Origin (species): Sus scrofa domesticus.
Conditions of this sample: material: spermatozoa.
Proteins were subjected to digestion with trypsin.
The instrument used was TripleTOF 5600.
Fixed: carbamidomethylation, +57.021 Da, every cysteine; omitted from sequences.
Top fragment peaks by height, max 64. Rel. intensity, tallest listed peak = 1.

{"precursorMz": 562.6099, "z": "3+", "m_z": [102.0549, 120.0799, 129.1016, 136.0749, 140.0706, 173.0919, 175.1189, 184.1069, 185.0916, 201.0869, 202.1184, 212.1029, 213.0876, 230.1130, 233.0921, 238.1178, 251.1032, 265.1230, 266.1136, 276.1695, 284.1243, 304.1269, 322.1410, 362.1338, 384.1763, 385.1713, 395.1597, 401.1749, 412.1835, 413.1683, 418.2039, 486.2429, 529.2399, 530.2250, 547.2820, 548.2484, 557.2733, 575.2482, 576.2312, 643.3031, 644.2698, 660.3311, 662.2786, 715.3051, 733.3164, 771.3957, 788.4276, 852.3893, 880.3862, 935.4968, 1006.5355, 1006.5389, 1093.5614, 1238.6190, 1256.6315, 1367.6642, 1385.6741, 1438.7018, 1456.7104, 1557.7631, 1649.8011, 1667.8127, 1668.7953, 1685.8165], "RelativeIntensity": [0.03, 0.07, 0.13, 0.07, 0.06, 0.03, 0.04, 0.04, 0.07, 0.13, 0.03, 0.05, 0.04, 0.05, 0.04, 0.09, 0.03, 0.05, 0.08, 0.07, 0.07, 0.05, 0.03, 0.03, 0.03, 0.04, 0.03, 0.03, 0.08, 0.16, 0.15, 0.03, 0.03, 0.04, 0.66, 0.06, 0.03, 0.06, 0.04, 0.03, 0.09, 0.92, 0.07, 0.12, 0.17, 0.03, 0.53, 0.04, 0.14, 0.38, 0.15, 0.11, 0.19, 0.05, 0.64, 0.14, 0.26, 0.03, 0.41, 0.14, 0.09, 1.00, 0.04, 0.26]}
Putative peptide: QTAEYSAFKLENER
ID confidence: 99%
Mods: none | Formula: C73H112N20O26 | Calculated monoisotopic mass: 1684.8057 Da | Error: +1.3 ppm | Explained intensity: 75% | Backbone bonds with an ion: 11 of 13
Matched peaks: 102.0549 [imm(E)], 120.0799 [imm(F)], 136.0749 [imm(Y)], 173.0919 [int(TA)], 175.1189 [y1], 201.0869 [int(AE)], 202.1184 [a2], 212.1029 [b2-H2O], 213.0876 [b2-NH3], 230.1130 [b2], 233.0921 [int(YS-H2O)], 251.1032 [int(YS)], 265.1230 [y4-H2O++], 276.1695 [int(FK)], 284.1243 [b3-NH3], 322.1410 [int(YSA)], 401.1749 [y3-NH3], 412.1835 [b4-H2O], 413.1683 [b4-NH3], 418.2039 [y3], 486.2429 [y12+++], 529.2399 [y4-H2O], 530.2250 [y4-NH3], 547.2820 [y9++], 575.2482 [b5-H2O], 576.2312 [b5-NH3], 643.3031 [y5-NH3], 660.3311 [y5], 662.2786 [b6-H2O], 733.3164 [b7-H2O], 771.3957 [y6-NH3], 788.4276 [y6], 880.3862 [b8-H2O], 935.4968 [y7], 1006.5355 [y8], 1093.5614 [y9], 1238.6190 [y10-H2O], 1256.6315 [y10], 1367.6642 [y11-H2O], 1385.6741 [y11], 1438.7018 [y12-H2O], 1456.7104 [y12], 1557.7631 [y13], 1685.8165 [parent]